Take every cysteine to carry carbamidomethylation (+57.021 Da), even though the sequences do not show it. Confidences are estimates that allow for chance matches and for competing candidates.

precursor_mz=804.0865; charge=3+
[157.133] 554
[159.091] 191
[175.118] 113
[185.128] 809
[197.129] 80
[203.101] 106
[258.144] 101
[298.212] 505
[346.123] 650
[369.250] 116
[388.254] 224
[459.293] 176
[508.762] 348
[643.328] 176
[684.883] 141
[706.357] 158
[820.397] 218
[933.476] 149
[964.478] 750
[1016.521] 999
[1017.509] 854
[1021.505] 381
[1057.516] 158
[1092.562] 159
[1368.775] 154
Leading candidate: AIIANPNSSAEERWNAQVALQK (high)
Modified residues: none; Monoisotopic mass: 2409.2401 Da; Precursor mass error: -1.0 ppm; Share of listed intensity explained: 46%; Cleavages seen: 6 of 21; From protein: Small ribosomal subunit protein uS14 (rpsN, Q9HWE8); Protein positions: 29-50
Peak assignments: 157.13 -> a2, 159.09 -> imm W, 185.13 -> b2, 258.14 -> y2-NH3, 298.21 -> b3, 369.25 -> b4, 388.25 -> y3, 459.29 -> y4, 964.48 -> y17^2+, 1021.51 -> y18^2+

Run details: Organism of origin: Pseudomonas aeruginosa PAO1. Recorded for this sample: material: cells; medium: M9 minimal medium; time: 16 h (mid-log phase). Digested with trypsin. Mass spectrometer: Q Exactive.